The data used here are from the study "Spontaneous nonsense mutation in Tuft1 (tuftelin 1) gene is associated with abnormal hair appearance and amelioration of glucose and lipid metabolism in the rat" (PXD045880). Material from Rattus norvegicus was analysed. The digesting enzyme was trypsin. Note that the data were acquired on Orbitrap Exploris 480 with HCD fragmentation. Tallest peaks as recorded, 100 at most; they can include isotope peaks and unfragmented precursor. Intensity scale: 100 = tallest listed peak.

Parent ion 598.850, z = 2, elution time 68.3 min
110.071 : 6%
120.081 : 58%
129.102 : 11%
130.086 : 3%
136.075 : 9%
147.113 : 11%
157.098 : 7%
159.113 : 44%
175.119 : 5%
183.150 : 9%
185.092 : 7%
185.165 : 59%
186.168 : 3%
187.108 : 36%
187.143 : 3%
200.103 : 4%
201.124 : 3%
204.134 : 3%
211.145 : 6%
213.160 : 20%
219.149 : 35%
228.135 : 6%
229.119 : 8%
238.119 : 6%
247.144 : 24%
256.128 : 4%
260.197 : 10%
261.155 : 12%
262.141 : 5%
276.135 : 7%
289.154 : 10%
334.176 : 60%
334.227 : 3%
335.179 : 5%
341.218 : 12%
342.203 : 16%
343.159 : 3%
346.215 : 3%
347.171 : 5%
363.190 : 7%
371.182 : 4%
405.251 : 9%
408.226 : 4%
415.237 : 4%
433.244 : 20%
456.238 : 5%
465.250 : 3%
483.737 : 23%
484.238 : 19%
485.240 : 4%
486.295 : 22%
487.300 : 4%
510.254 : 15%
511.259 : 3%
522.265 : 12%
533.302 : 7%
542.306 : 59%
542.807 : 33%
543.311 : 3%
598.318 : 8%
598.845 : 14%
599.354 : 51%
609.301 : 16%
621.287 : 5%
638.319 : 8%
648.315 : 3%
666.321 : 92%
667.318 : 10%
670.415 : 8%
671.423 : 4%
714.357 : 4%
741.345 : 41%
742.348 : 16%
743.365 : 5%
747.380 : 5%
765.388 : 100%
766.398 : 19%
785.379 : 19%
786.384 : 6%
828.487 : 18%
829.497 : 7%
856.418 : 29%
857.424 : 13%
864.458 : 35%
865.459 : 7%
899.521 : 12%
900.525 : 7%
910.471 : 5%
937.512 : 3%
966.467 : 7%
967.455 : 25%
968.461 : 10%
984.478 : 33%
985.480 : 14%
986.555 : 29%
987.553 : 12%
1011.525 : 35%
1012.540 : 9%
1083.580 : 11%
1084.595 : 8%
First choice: IPSASAALPELK
Confidence: 0.99
Competing matches: none found
Mods: none; Molecular formula: C54H93N13O17; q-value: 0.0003; Order not fixed by the main ion series: S5-A6, A7-L8, P9-E10
Annotation: y1 at 147.113; y2 at 260.197; y4 at 486.295; y6 at 670.415; y8 at 828.487; y9 at 899.521; y10 at 986.555; y11(2+) at 542.306; b2 at 211.145; b10 at 937.512; y1-H2O at 129.102; y1-NH3 at 130.086; y11-H2O(2+) at 533.302; a2 at 183.150; y4 13C at 487.300; y11(2+) 13C at 542.807; y11(2+) 13C2 at 543.311; y6 13C at 671.423; y8 13C at 829.497; y9 13C at 900.525; y10 13C at 987.553